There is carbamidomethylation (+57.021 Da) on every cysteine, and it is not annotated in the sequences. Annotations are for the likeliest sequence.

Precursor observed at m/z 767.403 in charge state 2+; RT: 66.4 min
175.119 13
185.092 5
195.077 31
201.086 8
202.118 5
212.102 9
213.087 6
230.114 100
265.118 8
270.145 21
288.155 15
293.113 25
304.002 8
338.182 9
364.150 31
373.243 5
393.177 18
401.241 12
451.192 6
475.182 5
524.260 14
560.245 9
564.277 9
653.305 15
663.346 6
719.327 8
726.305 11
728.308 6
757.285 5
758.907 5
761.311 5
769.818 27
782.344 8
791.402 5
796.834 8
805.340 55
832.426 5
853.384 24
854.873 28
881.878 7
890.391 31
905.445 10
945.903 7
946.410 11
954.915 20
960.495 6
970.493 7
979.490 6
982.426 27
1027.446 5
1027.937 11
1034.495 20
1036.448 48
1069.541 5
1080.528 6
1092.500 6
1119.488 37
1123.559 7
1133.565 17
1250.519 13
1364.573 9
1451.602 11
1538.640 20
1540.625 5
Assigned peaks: y1 +R at 175.119; y3 +M(+15.99)E at 451.192; y4 +L at 564.277; y5 +V at 663.346; y6 +Q at 791.402; y7 +N at 905.445; y8 +E at 1034.495; y9 +V at 1133.565; b3 +SSL at 288.155; b4 +L at 401.241; y8-CH4SO at 970.493; b3-H2O at 270.145; a4 at 373.243
Top candidate: SSLLVENQVLM(+15.99)ER
Match probability: 90%
Mods: oxidation on M11
Formula: C64H112N18O23S
Intensity explained: 16%
Backbone bonds with an ion: 9 of 12
Species: Bos taurus
Probable second peptide in the scan: TQYEAVASSNMHEAEEWYR [z=3] - b2 at 230.114; y2 at 338.182; b3 at 393.177; y3 at 524.260; y4 at 653.305; y5 at 782.344; y6 at 853.384; y7 at 982.426; y8 at 1119.488; y9 at 1250.519; y10 at 1364.573; y11 at 1451.602

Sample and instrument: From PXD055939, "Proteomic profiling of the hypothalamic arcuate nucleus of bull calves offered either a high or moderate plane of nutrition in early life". Species of origin: Bos taurus. Enzyme: trypsin. Instrument = Q Exactive HF; fragmentation = HCD.